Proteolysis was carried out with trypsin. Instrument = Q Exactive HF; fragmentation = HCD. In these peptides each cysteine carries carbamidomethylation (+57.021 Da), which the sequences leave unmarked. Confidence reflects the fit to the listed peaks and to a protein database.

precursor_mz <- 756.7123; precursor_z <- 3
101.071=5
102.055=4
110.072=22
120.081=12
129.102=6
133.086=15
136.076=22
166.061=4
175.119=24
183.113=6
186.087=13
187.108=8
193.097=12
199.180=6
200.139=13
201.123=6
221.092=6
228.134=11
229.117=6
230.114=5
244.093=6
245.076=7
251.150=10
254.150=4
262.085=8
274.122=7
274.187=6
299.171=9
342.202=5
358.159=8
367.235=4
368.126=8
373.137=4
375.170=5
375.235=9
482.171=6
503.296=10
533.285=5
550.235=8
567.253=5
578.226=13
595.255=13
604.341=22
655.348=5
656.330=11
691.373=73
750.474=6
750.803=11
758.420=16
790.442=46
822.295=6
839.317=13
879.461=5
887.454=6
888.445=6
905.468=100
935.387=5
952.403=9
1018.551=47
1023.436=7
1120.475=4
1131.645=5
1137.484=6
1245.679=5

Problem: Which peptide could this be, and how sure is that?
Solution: GYM[Oxidation]NIDELANLLDVSTQTVR
Est. probability: 0.99

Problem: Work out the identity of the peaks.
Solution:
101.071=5 imm Q
102.055=4 imm E
110.072=22 unassigned
120.081=12 unassigned
129.102=6 unassigned
133.086=15 unassigned
136.076=22 imm Y
166.061=4 unassigned
175.119=24 y1
183.113=6 internal-TV-H2O
186.087=13 internal-AN
187.108=8 internal-VS
193.097=12 a2
199.180=6 unassigned
200.139=13 internal-NI-CO
201.123=6 internal-TV
221.092=6 b2
228.134=11 internal-NI
229.117=6 internal-ID
230.114=5 internal-TQ
244.093=6 unassigned
245.076=7 internal-DE
251.150=10 unassigned
254.150=4 unassigned
262.085=8 internal-M[Oxidation]N
274.122=7 unassigned
274.187=6 y2
299.171=9 internal-LAN
342.202=5 internal-LLD
358.159=8 internal-IDE
367.235=4 unassigned
368.126=8 b3
373.137=4 unassigned
375.170=5 internal-M[Oxidation]NI
375.235=9 y3
482.171=6 b4
503.296=10 y4
533.285=5 unassigned
550.235=8 unassigned
567.253=5 unassigned
578.226=13 b5-NH3
595.255=13 b5
604.341=22 y5
655.348=5 unassigned
656.330=11 unassigned
691.373=73 y6
750.474=6 unassigned
750.803=11 unassigned
758.420=16 unassigned
790.442=46 y7
822.295=6 b7-NH3
839.317=13 b7
879.461=5 unassigned
887.454=6 y8-H2O
888.445=6 y8-NH3
905.468=100 y8
935.387=5 b8-NH3
952.403=9 b8
1018.551=47 y9
1023.436=7 b9
1120.475=4 unassigned
1131.645=5 y10
1137.484=6 b10
1245.679=5 y11

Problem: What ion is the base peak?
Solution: Identity of m/z 905.468: y8 - the last 8 residues (DVSTQTVR), charge 1+.

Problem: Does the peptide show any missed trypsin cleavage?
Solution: Zero missed sites.

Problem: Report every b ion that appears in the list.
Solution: b2, b3, b4, b5, b7, b8, b9 and b10.

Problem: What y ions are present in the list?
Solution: y1, y2, y3, y4, y5, y6, y7, y8, y9, y10 and y11.